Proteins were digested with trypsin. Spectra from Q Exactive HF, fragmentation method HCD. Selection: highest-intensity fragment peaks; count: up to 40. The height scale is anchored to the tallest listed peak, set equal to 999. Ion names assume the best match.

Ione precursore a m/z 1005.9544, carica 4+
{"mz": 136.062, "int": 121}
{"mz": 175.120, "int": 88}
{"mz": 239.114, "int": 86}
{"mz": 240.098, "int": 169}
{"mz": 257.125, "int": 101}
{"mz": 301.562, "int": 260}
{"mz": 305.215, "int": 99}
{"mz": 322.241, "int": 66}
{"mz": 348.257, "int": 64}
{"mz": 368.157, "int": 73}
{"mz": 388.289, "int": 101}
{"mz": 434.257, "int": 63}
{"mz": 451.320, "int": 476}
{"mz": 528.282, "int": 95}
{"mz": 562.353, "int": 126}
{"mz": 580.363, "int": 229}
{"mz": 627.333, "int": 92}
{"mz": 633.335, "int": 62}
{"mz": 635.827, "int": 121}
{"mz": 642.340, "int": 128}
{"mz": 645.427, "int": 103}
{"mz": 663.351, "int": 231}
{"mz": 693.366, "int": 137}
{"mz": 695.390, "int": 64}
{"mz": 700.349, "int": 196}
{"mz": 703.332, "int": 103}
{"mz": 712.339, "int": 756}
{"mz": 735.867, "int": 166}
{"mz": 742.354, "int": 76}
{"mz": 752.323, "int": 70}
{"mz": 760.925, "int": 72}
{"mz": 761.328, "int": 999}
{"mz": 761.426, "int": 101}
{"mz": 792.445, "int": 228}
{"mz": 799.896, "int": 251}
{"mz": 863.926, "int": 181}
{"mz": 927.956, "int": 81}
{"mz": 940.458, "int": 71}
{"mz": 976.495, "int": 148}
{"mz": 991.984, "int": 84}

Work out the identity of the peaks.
[(451.320, "y1 +K(tmtpro)"), (580.363, "y2 +E"), (695.390, "y3 +D"), (792.445, "y4 +P"), (434.257, "b1 +(tmtpro)-E"), (528.282, "b6²⁺"), (635.827, "b8²⁺ +SQ"), (700.349, "b9²⁺ +E"), (735.867, "b10²⁺ +A"), (799.896, "b11²⁺ +Q"), (863.926, "b12²⁺ +Q"), (927.956, "b13²⁺ +Q"), (991.984, "b14²⁺ +Q"), (562.353, "y2-H2O"), (976.495, "y6-H3PO4"), (305.215, "tag ion")]

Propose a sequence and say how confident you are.
- (tmtpro)-EREHQASQEAQQQQQQQGLS(ph)DQDS(ph)PDEK(tmtpro) | secure

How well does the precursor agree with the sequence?
Calculation gives m/z 1005.9518, hence an error of +2.6 ppm.

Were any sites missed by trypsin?
1 (after R2).

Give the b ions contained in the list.
b1, b6, b8, b9, b10, b11, b12, b13 and b14.

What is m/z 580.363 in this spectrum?
For m/z 580.363, the assignment is y2: the last 2 residues (EK), charge 1+.